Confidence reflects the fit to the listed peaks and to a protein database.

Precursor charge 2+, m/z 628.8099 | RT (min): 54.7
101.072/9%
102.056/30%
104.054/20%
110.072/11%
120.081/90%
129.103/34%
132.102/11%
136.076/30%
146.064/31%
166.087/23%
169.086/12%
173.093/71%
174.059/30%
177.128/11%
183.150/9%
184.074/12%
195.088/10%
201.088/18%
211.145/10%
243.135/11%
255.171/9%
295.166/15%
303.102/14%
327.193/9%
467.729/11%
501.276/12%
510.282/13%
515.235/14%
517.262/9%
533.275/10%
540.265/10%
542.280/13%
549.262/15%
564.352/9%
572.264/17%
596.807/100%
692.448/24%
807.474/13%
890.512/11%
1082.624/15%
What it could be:
1. [Acetyl]-MEM[Oxidation]DKRIYL, probability 0.99
Formula: C54H89N13O17S2; Calculated monoisotopic mass: 1255.5941 Da; Mass error: +8.9 ppm; Bonds covered: 7 of 8; Protein: Acidic leucine-rich nuclear phosphoprotein 32 family member A (Anp32a, O35381); Protein positions: 1-9; Measured neutral mass: 1255.605 Da
What each peak is: 102.056 is imm E | 104.054 is imm M | 132.102 is y1 | 136.076 is imm Y | 146.064 is a1 | 174.059 is b1 | 295.166 is y2 | 303.102 is b2 | 510.282 is y8-CH4SO²⁺ | 533.275 is y8-H2O²⁺ | 542.280 is y8²⁺ | 564.352 is y4 | 596.807 is precursor-CH4SO²⁺ | 692.448 is y5 | 807.474 is y6 | 890.512 is y7-CH4SO

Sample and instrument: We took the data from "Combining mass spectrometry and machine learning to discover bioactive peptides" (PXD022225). In terms of species, the sample is from Mus musculus. Conditions of this sample: material: brain; strain: C57BL/KS; genotype: Lepr db/+; health: lean control; time: age 15 weeks. The peptides under study were measured in the absence of a protease digestion step. Peptides were fragmented with HCD.